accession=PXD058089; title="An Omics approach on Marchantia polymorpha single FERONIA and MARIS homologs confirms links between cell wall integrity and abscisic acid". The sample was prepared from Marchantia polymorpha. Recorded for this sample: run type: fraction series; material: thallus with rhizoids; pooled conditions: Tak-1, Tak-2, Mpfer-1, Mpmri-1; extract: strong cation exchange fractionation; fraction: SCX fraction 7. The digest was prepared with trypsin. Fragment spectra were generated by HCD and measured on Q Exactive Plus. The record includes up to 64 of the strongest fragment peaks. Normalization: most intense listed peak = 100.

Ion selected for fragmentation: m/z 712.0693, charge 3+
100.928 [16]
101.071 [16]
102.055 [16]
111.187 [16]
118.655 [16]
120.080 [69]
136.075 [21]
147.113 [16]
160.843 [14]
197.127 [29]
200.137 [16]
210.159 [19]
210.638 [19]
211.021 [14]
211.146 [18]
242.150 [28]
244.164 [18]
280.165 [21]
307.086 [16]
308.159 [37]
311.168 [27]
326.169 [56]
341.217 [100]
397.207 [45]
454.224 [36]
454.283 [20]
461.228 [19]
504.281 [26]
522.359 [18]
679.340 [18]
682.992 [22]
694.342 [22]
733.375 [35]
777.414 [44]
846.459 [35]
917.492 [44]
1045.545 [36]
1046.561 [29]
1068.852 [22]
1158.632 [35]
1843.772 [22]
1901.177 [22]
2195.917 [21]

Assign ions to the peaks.
y1 (147.113) | y2 (244.164) | y3 (341.217) | y4 (504.281) | y6 (733.375) | y7 (846.459) | y8 (917.492) | y9 (1045.545) | y10 (1158.632) | b3 (326.169) | b4 (397.207) | b5 (454.224) | b3-H2O (308.159) | internal PV (197.127) | internal IQ (242.150) | internal NPV (311.168) | imm Q (101.071) | imm Y (136.075)

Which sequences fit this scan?
  (-17.03)-QTLAGLNPVVIQALTQYPPK | near certain

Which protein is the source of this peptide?
Lipoxygenase (AXG93_223s1240, A0A176W5H8), residues 477 to 496; the same sequence is also encoded elsewhere (other genes: 1).

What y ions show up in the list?
y1, y2, y3, y4, y6, y7, y8, y9 and y10.